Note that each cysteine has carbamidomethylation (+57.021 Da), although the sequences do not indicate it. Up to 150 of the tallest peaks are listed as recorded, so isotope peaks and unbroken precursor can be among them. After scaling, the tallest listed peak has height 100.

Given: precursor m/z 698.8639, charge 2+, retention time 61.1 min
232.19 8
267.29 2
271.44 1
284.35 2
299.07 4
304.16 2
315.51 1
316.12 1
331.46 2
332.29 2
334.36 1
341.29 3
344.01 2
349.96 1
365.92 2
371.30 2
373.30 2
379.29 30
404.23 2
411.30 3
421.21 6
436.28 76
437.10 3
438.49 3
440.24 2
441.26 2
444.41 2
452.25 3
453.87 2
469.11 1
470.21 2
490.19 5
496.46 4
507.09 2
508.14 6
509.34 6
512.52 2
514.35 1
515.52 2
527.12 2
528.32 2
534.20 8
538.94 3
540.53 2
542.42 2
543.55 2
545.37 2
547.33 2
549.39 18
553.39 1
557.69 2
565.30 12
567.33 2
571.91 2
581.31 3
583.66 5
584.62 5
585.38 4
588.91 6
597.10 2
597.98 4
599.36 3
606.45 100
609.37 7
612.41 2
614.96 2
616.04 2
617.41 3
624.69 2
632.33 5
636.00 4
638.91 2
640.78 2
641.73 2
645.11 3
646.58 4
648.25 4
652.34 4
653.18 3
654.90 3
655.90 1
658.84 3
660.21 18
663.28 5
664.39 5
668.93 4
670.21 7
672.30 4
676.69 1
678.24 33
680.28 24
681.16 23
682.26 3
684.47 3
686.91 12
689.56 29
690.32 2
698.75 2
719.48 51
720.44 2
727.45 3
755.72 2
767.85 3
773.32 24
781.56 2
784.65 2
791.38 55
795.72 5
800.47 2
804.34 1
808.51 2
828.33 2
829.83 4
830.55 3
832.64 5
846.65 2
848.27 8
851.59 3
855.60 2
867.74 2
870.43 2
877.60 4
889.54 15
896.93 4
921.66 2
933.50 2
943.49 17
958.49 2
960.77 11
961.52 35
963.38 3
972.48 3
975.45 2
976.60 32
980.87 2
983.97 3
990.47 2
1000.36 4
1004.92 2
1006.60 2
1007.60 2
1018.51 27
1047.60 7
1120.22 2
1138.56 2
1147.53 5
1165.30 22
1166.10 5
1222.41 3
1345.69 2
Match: DSFASGILGLGFGR
Assignment confidence: 99%
Lower-ranked matches: none found
PTMs: none; Formula: C63H97N17O19; Calculated mass: 1395.7147 Da; Mass error: -1.0 ppm; Matched intensity: 56%; Observed mass: 1395.713 Da
Assignments: 232.19 -> y2, 379.29 -> y3, 421.21 -> b4, 436.28 -> y4, 437.10 -> y4 isotope, 490.19 -> b5-H2O, 547.33 -> b6-H2O, 549.39 -> y5, 565.30 -> b6, 606.45 -> y6, 660.21 -> b7-H2O, 678.24 -> b7, 719.48 -> y7, 720.44 -> y7 isotope, 773.32 -> b8-H2O, 791.38 -> b8, 832.64 -> y8, 889.54 -> y9, 943.49 -> b10-H2O, 961.52 -> b10, 976.60 -> y10, 1018.51 -> b11, 1047.60 -> y11, 1147.53 -> b12-H2O

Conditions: Material from Verticillium longisporum was analysed. Enzyme used for proteolysis: trypsin. Fragmentation by CID; spectra measured on LTQ Orbitrap Velos. Fragment tolerance: 0.5 m/z.